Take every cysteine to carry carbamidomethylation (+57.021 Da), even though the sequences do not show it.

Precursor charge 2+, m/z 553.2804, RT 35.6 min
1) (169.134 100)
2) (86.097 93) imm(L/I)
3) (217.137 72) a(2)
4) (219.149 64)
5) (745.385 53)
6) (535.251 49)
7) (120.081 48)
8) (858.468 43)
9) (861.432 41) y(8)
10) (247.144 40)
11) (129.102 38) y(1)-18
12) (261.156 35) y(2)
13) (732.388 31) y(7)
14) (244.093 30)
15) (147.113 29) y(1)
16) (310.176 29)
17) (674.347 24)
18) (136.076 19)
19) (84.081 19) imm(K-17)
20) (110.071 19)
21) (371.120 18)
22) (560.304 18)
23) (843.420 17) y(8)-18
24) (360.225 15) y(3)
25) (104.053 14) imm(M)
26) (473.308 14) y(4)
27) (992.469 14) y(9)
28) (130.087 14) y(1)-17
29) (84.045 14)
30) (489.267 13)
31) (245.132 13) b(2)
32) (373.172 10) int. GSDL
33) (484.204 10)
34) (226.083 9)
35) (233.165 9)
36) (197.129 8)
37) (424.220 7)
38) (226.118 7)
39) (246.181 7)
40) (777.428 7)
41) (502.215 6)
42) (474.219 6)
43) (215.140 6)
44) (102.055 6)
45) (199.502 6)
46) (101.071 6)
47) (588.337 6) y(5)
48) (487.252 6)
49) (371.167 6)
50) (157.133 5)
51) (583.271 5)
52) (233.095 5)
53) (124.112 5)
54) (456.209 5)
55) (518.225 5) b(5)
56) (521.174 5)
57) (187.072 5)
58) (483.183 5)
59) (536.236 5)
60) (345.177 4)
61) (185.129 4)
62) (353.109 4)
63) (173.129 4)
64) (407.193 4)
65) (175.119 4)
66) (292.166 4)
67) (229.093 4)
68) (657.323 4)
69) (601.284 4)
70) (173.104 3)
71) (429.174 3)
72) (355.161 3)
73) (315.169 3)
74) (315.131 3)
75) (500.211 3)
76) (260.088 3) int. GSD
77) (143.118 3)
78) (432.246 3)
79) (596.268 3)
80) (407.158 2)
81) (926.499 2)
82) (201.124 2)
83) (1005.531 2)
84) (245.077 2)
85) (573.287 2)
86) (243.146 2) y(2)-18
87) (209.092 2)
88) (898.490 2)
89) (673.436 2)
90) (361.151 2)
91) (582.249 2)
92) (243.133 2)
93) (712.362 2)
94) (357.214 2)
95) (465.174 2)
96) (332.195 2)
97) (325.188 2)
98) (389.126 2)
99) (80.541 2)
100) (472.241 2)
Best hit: LMQ(deam)GSDLVNK [high, 99%]
Molecular formula: C46H80N12O17S; Calculated mass: 1104.5485 Da; Intensity explained: 36%; Backbone bonds with an ion: 8 of 9; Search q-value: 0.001; Measured neutral mass: 1104.546 Da; Residues the ladder does not order: G4-S5

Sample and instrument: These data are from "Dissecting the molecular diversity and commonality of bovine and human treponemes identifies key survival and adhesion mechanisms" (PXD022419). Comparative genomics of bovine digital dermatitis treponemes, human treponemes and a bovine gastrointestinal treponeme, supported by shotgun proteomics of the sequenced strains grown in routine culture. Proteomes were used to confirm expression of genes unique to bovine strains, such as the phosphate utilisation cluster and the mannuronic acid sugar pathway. Recorded for this sample: organism: Treponema phagedenis; material: cell pellet. Proteins were subjected to digestion with trypsin. What were the spectra measured on? Q Exactive.